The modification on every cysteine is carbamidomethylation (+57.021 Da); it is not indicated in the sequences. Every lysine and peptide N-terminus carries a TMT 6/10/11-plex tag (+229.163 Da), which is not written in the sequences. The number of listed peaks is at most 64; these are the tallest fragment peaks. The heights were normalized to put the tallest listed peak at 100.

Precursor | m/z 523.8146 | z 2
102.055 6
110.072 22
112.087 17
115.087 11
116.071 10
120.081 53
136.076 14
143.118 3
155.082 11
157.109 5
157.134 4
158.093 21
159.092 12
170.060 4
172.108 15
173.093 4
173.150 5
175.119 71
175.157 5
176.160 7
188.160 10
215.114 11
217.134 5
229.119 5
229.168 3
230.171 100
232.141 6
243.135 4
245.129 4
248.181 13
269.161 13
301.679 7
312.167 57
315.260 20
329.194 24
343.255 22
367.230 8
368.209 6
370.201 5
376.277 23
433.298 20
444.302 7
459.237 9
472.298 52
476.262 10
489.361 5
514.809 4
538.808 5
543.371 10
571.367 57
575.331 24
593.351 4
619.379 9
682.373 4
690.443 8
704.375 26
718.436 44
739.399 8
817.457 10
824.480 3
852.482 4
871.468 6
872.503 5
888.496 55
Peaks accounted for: y1 +R (175.12), y2 +G (232.14), y3 +P (329.19), y4 +F (476.26), y5 +V (575.33), y6 +E (704.38), b1 +I (343.26), b2 +E (472.30), b3 +V (571.37), b4 +F (718.44), b6 +PG (872.50), y1-H2O (157.11), y1-NH3 (158.09), y2-NH3 (215.11), y3-NH3 (312.17), y4-NH3 (459.24), a1 (315.26), a2 (444.30), a3 (543.37), a4 (690.44), parent-H2O 2+ (514.81), int(PG) (155.08), int(FP-CO) (217.13), int(EV) (229.12), int(FP) (245.13), immonium E (102.06), immonium R-NH3 (112.09), immonium F (120.08), tag ion (230.17)
Shortlist:
- IEVFPGR - 99%
Chemical formula: C46[13C]4H80N11[15N]O12; Calculated monoisotopic mass: 1045.6123 Da; Precursor error: +2.2 ppm; Intensity explained: 67%; Backbone bonds with an ion: 6 of 6; Protein match: N-acyl-aliphatic-L-amino acid amidohydrolase (ACY1, A0A669BJ31); Location: 123-129; Organism: Oreochromis niloticus

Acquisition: The sample originates from Oreochromis niloticus niloticus. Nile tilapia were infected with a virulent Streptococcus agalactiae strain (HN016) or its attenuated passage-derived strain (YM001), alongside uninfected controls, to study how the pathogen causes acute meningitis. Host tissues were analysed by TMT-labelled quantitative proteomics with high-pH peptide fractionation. Conditions of this sample: fraction: 5. Digestion protease: trypsin. Instrument: Q Exactive, HCD.